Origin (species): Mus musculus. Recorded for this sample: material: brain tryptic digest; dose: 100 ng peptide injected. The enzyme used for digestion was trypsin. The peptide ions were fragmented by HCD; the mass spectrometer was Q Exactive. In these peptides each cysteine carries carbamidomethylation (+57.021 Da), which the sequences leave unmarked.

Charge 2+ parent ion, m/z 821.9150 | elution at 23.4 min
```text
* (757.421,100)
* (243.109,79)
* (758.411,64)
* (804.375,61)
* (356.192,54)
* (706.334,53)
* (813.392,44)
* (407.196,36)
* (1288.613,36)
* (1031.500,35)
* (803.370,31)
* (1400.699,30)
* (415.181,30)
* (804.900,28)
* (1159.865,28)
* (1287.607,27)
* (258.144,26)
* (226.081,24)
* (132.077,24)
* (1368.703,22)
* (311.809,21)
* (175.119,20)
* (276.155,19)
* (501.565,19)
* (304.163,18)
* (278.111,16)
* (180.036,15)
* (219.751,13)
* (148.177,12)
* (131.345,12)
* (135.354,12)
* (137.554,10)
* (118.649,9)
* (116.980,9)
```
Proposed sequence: NQLQQNIEENKER 0.99
Modifications: none
Chemical formula: C66H111N23O26
Monoisotopic mass: 1641.8071 Da
Precursor mass error: +5.1 ppm
Explained intensity: 41%
Backbone bonds with an ion: 6 of 12
Protein: Neurabin-1 (Ppp1r9a, H3BJD6)
Location: 717-729
Measured neutral mass: 1641.815 Da
What each peak is:
175.119: y1
226.081: b2-NH3
243.109: b2
304.163: y2
356.192: b3
804.375: y6
813.392: precursor-NH3²⁺
1031.500: y8
1287.607: y10
1288.613: y10 isotope
1400.699: y11